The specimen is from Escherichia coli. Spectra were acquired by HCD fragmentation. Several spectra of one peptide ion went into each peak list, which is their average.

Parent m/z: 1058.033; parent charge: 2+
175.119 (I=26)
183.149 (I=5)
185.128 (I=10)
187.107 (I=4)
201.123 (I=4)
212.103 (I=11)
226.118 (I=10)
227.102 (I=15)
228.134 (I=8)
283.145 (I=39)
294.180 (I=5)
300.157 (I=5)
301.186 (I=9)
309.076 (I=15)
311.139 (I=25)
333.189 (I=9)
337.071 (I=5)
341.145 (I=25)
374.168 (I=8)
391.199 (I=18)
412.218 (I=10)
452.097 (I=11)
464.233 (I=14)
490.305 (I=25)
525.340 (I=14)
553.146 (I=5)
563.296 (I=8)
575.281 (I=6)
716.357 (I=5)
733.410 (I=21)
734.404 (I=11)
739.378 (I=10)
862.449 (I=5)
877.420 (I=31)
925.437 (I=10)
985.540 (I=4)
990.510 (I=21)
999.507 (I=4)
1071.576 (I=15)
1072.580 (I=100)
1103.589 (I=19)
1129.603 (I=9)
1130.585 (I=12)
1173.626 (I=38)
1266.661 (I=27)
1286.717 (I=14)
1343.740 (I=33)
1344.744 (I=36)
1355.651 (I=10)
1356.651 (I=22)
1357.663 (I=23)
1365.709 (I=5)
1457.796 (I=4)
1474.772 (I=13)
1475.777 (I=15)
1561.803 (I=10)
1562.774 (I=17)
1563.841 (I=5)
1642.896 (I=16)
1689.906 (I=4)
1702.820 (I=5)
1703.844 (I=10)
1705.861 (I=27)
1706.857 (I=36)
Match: FYVPENVYIIGLMNTADR, probability 90%
Modified residues: none | Monoisotopic mass: 2114.0507 Da | Intensity explained: 29% | Backbone bonds with an ion: 8 of 17 | Protein match: Type IV methyl-directed restriction enzyme EcoKMcrB subunit (mcrB, P15005) | Order taken from the database: F1-Y2, P4-N6, G11-D17
Identified fragments:
175.119 (I=26) (y1)
183.149 (I=5) (none)
185.128 (I=10) (none)
187.107 (I=4) (none)
201.123 (I=4) (none)
212.103 (I=11) (none)
226.118 (I=10) (none)
227.102 (I=15) (none)
228.134 (I=8) (none)
283.145 (I=39) (a2)
294.180 (I=5) (none)
300.157 (I=5) (none)
301.186 (I=9) (none)
309.076 (I=15) (none)
311.139 (I=25) (b2)
333.189 (I=9) (none)
337.071 (I=5) (none)
341.145 (I=25) (internal-PEN)
374.168 (I=8) (none)
391.199 (I=18) (none)
412.218 (I=10) (none)
452.097 (I=11) (none)
464.233 (I=14) (none)
490.305 (I=25) (none)
525.340 (I=14) (none)
553.146 (I=5) (none)
563.296 (I=8) (none)
575.281 (I=6) (none)
716.357 (I=5) (internal-PENVYI)
733.410 (I=21) (none)
734.404 (I=11) (none)
739.378 (I=10) (none)
862.449 (I=5) (none)
877.420 (I=31) (y8)
925.437 (I=10) (none)
985.540 (I=4) (none)
990.510 (I=21) (y9)
999.507 (I=4) (none)
1071.576 (I=15) (none)
1072.580 (I=100) (none)
1103.589 (I=19) (y10)
1129.603 (I=9) (none)
1130.585 (I=12) (none)
1173.626 (I=38) (none)
1266.661 (I=27) (y11)
1286.717 (I=14) (none)
1343.740 (I=33) (none)
1344.744 (I=36) (none)
1355.651 (I=10) (none)
1356.651 (I=22) (none)
1357.663 (I=23) (none)
1365.709 (I=5) (y12)
1457.796 (I=4) (none)
1474.772 (I=13) (none)
1475.777 (I=15) (none)
1561.803 (I=10) (none)
1562.774 (I=17) (none)
1563.841 (I=5) (none)
1642.896 (I=16) (none)
1689.906 (I=4) (none)
1702.820 (I=5) (none)
1703.844 (I=10) (none)
1705.861 (I=27) (y15)
1706.857 (I=36) (y15 isotope)